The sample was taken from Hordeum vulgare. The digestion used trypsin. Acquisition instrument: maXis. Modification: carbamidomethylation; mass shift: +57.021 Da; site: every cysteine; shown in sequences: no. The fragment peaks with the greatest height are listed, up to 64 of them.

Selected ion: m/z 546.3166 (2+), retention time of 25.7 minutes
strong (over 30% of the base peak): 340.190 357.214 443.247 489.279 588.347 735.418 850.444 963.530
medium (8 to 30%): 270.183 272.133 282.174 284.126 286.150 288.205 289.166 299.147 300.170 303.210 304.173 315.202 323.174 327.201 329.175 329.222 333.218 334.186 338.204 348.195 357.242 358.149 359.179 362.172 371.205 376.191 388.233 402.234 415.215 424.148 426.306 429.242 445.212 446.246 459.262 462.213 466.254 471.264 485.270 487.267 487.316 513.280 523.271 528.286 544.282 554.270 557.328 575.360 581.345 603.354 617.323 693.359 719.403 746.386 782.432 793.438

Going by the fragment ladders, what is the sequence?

Precursor at m/z 546.3166 and 2+, hence neutral mass 1090.619 Da.

y ladder, read from the C-terminal end, beginning with water plus a proton (19.018):
y(n) 289.166: +270.148 = perhaps N + R (order unknown)
y(n) 388.233: +99.067 = V
y(n) 489.279: +101.046 = T
y(n) 588.347: +99.068 = V
y(n) 735.418: +147.071 = F
y(n) 850.444: +115.026 = D
y(n) 963.530: +113.086 = L/I
Spacing between the final y ion and MH+: 128.10 = K

b series, reading in from the N-terminus, initial value a proton (1.007):
b(n) 357.214: +356.207 = a gap, not read here
b(n) 603.354: +246.140 = perhaps F + V (order unknown)

Partial sequence: KLDFVTV[gap 270.148]. Leu and Ile weigh the same, so both are written L.

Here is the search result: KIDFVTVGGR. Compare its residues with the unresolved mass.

270.148 Da is GGR, whose residues add up to 270.144.
Peptide mass: 1090.613 Da (calculated).

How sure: high
Peak annotations:
489.28: y5
850.44: y8
735.42: y7
588.35: y6
963.53: y9
357.21: b3
340.19: b3-NH3
289.17: y3
272.13: y3-NH3
471.26: y5-H2O
388.23: y4
348.20: int(FVT)
371.21: y4-NH3
575.36: a5
459.26: b9^2
603.35: b5
376.19: int(IDF)
402.23: b7^2
362.17: int(DFV)
329.22: a3